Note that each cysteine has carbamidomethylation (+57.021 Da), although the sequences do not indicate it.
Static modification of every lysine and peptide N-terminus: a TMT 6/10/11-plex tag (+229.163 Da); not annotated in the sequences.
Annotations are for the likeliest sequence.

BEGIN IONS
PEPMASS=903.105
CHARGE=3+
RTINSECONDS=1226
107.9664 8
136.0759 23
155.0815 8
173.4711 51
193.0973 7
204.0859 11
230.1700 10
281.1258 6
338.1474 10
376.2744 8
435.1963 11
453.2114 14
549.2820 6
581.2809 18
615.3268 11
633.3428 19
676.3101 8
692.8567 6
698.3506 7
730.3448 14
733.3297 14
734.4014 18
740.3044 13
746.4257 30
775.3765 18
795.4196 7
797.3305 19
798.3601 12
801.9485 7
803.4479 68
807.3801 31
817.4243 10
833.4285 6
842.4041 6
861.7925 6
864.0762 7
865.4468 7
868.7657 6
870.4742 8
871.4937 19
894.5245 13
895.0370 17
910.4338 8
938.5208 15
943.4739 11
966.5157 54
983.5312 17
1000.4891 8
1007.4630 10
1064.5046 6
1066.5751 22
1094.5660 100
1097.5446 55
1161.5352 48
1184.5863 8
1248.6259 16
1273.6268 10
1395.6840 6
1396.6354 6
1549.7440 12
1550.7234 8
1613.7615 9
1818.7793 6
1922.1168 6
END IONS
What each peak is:
- y2, 338.1474
- y6, 740.3044
- y7, 797.3305
- y9, 1007.4630
- y10, 1064.5046
- y11, 1161.5352
- y11 2+, 581.2809
- y15 2+, 730.3448
- y17, 1613.7615
- y17 2+, 807.3801
- b4, 633.3428
- b5, 746.4257
- b6, 803.4479
- b7, 966.5157
- b8, 1094.5660
- b10, 1248.6259
- y3-H2O 2+, 204.0859
- y6-CH4SO, 676.3101
- y7-CH4SO, 733.3297
- y9-CH4SO, 943.4739
- y10-CH4SO, 1000.4891
- y11-CH4SO, 1097.5446
- y17-CH4SO, 1549.7440
- y17-CH4SO 2+, 775.3765
- y17-H2O 2+, 798.3601
- b4-H2O, 615.3268
- a7, 938.5208
- a8, 1066.5751
- internal-PG, 155.0815
- internal-PGPGGS, 453.2114
- imm Y, 136.0759
- whole tag, 230.1700
Sequence: NTSTLGYQPGPGGSPGPLGPM[Oxidation]ASM[Dioxidation]R (prob. 85%); alternatively NTSTLGYQPGPGGSPGPLGP[Oxidation]MASM[Dioxidation]R (prob. 5%)
Same sequence; the site is what is uncertain.
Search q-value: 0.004 | Neutral mass: 2706.293 Da

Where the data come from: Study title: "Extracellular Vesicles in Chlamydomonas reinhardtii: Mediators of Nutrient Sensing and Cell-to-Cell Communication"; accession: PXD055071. Species of origin: Chlamydomonas reinhardtii. Experimental condition: material: extracellular vesicles from culture medium. Protein digestion was performed with trypsin. Fragmentation: HCD; instrument: Orbitrap Fusion.